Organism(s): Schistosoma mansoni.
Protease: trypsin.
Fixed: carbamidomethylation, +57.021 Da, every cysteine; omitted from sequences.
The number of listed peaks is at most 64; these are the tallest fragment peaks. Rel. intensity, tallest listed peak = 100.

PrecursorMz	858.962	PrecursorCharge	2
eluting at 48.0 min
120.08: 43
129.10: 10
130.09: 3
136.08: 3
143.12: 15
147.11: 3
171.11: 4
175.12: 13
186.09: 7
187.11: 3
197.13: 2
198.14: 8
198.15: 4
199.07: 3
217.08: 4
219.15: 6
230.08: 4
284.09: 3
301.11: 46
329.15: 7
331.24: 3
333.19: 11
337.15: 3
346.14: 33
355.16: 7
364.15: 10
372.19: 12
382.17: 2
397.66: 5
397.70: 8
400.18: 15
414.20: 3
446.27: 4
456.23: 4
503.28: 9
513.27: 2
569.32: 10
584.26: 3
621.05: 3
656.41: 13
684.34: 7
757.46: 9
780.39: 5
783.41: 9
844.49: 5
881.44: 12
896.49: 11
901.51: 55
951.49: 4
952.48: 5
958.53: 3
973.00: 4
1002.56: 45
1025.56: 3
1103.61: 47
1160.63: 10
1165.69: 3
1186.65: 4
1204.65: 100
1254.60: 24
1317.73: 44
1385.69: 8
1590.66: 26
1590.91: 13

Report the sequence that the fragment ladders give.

A precursor at m/z 858.962 with charge 2+ means a neutral mass of 1715.909 Da.

y series, reading in from the C-terminus, initial value water plus a proton (19.018):
y1 175.12: +156.10 = R
y3 333.19: +158.07 = a gap, perhaps A + S, or G + T
y4 446.27: +113.08 = L/I
y6 656.41: +210.14 = a gap, perhaps L/I + P
y7 757.46: +101.05 = T
y8 844.49: +87.03 = S
y9 901.51: +57.02 = G
y10 1002.56: +101.05 = T
y11 1103.61: +101.05 = T
y12 1204.65: +101.04 = T
y13 1317.73: +113.08 = L/I
MH+ - last y ion: 399.19 = a gap, not read here

With a proton (1.007) as the starting point, the b ladder from the N-terminus reads:
b2 186.09: +185.08 = a gap, perhaps A + N, or G + Q
b3 301.11: +115.02 = D
b4 400.18: +99.07 = V
b5 513.27: +113.09 = L/I

From these steps alone: {185.08}DVLTTTGST{210.14}L{158.07}R. Mass does not tell L from I, so L stands for either.

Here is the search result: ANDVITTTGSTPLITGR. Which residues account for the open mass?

AN accounts for the 185.08 gap (calc. 185.080).
PL accounts for the 210.14 gap (calc. 210.137).
TG accounts for the 158.07 gap (calc. 158.069).
The peptide's calculated mass is 1715.905 Da.

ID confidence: 0.99
What each peak is: 175.12 -> y1 | 333.19 -> y3 | 446.27 -> y4 | 656.41 -> y6 | 757.46 -> y7 | 844.49 -> y8 | 901.51 -> y9 | 1002.56 -> y10 | 1103.61 -> y11 | 1204.65 -> y12 | 1317.73 -> y13 | 186.09 -> b2 | 301.11 -> b3 | 400.18 -> b4 | 513.27 -> b5 | 1186.65 -> y12-18 | 284.09 -> b3-17 | 382.17 -> b4-18 | 372.19 -> a4 | 230.08 -> int. ND | 329.15 -> int. NDV
Likely interfering peptide: GIDGEGNCANTVETEQLVDISGHR (3+), giving 171.11 -> b2 | 456.23 -> y4 | 569.32 -> y5 | 684.34 -> y6 | 783.41 -> y7 | 896.49 -> y8